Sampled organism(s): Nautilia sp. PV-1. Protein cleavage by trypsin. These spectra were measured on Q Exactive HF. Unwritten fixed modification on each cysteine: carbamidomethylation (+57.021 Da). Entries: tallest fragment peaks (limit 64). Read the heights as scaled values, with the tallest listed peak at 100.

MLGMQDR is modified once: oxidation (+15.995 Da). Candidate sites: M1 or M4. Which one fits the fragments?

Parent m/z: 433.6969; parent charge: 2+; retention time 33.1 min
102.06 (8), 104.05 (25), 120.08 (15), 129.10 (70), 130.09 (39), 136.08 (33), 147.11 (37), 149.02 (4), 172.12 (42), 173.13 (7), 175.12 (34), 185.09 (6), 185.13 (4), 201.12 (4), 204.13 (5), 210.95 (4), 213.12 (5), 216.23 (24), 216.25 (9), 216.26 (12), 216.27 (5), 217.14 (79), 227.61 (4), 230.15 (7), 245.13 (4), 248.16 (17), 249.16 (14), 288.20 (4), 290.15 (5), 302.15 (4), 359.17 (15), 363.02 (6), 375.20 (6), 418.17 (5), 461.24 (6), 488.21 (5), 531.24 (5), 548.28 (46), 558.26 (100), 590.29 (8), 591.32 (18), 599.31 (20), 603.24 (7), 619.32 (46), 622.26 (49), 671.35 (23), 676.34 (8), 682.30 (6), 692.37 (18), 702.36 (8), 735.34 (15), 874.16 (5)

It is on M4, making the peptide MLGM(ox)QDR. On the basis of b3 at 302.15, y5 at 622.26 and y6 at 735.34, the site that fits is M4, not M1.

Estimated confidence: very strong
Labelled peaks: immonium M 104.05; y1 175.12; a2 217.14; b2 245.13; y2 290.15; b3 302.15; y6-H2O²⁺ 359.17; y5-CH4SO 558.26; y5 622.26; y6-CH4SO 671.35; y6 735.34